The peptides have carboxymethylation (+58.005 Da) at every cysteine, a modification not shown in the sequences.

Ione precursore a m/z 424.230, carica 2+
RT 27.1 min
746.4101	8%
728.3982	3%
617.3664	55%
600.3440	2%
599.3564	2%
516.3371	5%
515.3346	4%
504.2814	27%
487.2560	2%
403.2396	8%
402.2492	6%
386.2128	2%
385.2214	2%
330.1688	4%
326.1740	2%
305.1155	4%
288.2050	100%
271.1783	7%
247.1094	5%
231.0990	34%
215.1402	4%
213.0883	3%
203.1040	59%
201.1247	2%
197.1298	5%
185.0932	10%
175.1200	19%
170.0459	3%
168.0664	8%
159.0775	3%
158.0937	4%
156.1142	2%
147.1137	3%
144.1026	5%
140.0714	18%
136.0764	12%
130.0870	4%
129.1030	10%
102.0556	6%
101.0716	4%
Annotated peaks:
m/z 175.1200: y1
m/z 288.2050: y2
m/z 504.2814: y4
m/z 617.3664: y5
m/z 746.4101: y6
m/z 231.0990: b2
m/z 158.0937: y1-NH3
m/z 271.1783: y2-NH3
m/z 385.2214: y3-H2O
m/z 487.2560: y4-NH3
m/z 599.3564: y5-H2O
m/z 600.3440: y5-NH3
m/z 728.3982: y6-H2O
m/z 213.0883: b2-H2O
m/z 326.1740: b3-H2O
m/z 203.1040: a2
m/z 197.1298: internal IT-H2O
m/z 215.1402: internal IT
m/z 330.1688: internal ITD
m/z 102.0556: imm(E)
ID: TEITDLR (99%)
Mods: none | Chemical formula: C35H62N10O14 | Theoretical neutral mass: 846.4447 Da | Explained intensity: 75% | Bonds covered: 5 of 6 | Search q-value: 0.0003 | Organism: Sus scrofa | Order not fixed by the main ion series: T4-D5

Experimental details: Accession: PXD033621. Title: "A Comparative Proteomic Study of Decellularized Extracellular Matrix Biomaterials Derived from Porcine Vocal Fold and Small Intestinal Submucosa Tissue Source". Taxonomy: Sus scrofa. Recorded for this sample: material: vocal fold; treatment: decellularized. The protease used was trypsin. Which instrument? Orbitrap Fusion.